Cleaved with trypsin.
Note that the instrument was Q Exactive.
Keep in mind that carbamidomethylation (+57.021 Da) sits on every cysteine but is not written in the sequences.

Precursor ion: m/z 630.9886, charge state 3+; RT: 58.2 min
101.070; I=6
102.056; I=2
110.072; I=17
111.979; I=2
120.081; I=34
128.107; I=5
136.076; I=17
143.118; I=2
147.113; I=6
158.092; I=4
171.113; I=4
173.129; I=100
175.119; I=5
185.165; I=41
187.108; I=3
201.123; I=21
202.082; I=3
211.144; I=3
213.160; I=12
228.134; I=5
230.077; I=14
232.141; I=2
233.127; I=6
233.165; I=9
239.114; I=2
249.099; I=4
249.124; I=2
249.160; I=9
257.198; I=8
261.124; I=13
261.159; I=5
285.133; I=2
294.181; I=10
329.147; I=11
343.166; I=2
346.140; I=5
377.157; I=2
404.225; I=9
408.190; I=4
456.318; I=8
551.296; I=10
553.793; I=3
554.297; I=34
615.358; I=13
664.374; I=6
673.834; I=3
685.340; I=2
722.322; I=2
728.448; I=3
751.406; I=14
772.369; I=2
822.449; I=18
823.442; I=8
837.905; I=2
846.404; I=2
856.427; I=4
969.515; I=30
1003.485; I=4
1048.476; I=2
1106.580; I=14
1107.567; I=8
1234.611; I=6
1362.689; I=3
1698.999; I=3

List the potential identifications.
SLNDVQQHFASLFTAGR
Certainty: 0.99

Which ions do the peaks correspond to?
101.070: immonium Q, 110.072: immonium H, 120.081: immonium F, 158.092: y1-NH3, 173.129: a2, 175.119: y1, 201.123: b2, 202.082: int(ND-CO), 228.134: int(LN), 230.077: int(ND), 232.141: y2, 233.165: int(LF-CO), 249.124: int(FT), 261.159: int(LF), 285.133: int(HF), 329.147: int(NDV), 404.225: y4, 551.296: y5, 553.793: y10++, 664.374: y6, 751.406: y7, 822.449: y8, 969.515: y9, 1106.580: y10, 1234.611: y11, 1362.689: y12

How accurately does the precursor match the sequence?
Calculated m/z: 630.9867; error: +2.9 ppm.

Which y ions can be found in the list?
y1, y2, y4, y5, y6, y7, y8, y9, y10, y11 and y12.